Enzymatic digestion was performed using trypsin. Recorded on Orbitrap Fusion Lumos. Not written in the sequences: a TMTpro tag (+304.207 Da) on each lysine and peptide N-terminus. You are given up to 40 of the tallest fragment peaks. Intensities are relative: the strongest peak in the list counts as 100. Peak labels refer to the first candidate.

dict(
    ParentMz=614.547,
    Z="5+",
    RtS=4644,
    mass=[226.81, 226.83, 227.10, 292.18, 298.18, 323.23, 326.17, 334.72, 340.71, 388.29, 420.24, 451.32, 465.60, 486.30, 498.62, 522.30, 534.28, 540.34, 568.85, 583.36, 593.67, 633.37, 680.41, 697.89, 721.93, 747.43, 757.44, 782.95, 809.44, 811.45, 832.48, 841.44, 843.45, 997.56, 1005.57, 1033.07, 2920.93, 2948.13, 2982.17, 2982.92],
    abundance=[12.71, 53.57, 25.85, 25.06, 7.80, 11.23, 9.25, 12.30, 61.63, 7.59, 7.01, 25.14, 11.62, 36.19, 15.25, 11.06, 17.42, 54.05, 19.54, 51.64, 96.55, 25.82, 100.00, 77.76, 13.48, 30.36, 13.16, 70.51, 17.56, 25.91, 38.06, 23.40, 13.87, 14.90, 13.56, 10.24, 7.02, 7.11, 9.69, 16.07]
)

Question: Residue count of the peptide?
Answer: Its length is 23 residues.

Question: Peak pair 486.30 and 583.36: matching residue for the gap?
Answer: Difference 97.06, in line with proline (P) (residue mass 97.05).

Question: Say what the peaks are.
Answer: {"486.30": "y4", "583.36": "y5", "292.18": "y5(2+)", "680.41": "y6", "340.71": "y6(2+)", "1005.57": "y9", "420.24": "b1", "534.28": "b2", "540.34": "b4(2+)", "568.85": "b5(2+)", "633.37": "b6(2+)", "697.89": "b7(2+)", "747.43": "b8(2+)", "782.95": "b9(2+)", "832.48": "b10(2+)", "227.10": "internal PE", "326.17": "internal PEV"}

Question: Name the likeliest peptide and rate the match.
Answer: DNIKGEEVAVLTDAPEVPPPITR
Conf.: 0.99